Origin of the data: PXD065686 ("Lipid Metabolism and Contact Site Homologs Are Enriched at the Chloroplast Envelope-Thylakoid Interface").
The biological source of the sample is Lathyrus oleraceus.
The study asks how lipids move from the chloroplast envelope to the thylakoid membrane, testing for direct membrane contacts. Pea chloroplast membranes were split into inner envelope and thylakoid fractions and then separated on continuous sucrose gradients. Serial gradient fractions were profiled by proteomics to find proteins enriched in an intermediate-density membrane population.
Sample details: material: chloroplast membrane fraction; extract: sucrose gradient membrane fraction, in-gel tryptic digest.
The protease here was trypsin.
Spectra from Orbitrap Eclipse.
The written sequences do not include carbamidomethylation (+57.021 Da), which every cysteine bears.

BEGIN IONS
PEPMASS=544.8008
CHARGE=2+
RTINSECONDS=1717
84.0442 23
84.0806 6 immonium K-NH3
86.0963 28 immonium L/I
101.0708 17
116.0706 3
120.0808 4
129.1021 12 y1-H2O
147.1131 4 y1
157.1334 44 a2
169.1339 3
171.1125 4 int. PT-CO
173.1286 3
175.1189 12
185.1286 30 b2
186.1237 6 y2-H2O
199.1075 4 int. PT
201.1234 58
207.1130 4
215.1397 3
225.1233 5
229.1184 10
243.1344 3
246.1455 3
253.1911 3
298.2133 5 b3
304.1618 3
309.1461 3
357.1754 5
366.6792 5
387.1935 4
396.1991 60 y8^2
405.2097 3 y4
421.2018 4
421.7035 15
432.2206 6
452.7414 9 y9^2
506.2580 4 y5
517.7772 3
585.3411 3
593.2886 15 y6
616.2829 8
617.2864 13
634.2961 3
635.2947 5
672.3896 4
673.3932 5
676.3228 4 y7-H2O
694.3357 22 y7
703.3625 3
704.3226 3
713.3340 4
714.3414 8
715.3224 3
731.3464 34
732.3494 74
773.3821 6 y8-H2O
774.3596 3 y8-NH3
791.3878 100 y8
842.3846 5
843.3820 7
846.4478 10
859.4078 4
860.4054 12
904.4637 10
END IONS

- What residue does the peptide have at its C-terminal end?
  The residue is lysine (K).

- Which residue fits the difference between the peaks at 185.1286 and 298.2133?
  For a gap of 113.0847, the match is leucine or isoleucine (L/I), with residue mass 113.0841.

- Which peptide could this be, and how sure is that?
  ALLPTSTNSGK, secure, 99%